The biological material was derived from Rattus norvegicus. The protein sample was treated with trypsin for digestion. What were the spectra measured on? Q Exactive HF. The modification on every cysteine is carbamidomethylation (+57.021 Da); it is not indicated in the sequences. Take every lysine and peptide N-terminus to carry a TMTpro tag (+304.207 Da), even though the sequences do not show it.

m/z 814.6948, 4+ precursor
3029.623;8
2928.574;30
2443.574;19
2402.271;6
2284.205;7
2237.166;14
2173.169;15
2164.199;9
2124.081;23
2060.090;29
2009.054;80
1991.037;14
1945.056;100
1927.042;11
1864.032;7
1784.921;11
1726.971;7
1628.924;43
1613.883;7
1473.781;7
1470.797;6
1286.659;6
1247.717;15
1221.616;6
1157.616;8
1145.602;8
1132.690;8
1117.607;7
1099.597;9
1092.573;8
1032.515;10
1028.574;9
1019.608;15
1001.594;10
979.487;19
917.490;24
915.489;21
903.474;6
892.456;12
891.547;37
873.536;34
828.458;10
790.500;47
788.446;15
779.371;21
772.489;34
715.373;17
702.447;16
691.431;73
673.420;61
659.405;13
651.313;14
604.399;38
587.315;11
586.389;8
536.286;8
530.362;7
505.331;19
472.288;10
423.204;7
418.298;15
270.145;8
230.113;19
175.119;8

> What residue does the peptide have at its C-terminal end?
Residue: arginine (R).

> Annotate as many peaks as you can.
175.119 (y1) | 230.113 (internal-TQ) | 418.298 (b1) | 423.204 (y3) | 472.288 (y4-CH4SO) | 505.331 (b2) | 530.362 (internal-PK) | 536.286 (y4) | 586.389 (b3-H2O) | 587.315 (y5-CH4SO) | 604.399 (b3) | 651.313 (y5) | 659.405 (internal-PKE) | 673.420 (b4-H2O) | 691.431 (b4) | 715.373 (y6-CH4SO) | 772.489 (b5-H2O) | 779.371 (y6) | 788.446 (internal-PKEE) | 790.500 (b5) | 828.458 (y7-CH4SO) | 873.536 (b6-H2O) | 891.547 (b6) | 892.456 (y7) | 915.489 (y8-CH4SO) | 917.490 (internal-PKEEE) | 979.487 (y8) | 1001.594 (b7-H2O) | 1019.608 (b7) | 1028.574 (y9-CH4SO) | 1092.573 (y9) | 1132.690 (b8) | 1157.616 (y10-CH4SO) | 1221.616 (y10) | 1247.717 (b9) | 1286.659 (y11-CH4SO) | 1945.056 (y14-CH4SO) | 1991.037 (y14-H2O) | 2009.054 (y14) | 2060.090 (y15-CH4SO) | 2124.081 (y15) | 2164.199 (b14) | 2173.169 (y16-CH4SO) | 2237.166 (y16) | 2402.271 (y18-CH4SO)

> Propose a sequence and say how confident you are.
1) LSVSVTQLDPKEEELSLQDITM(+15.99)R (prob. 99%)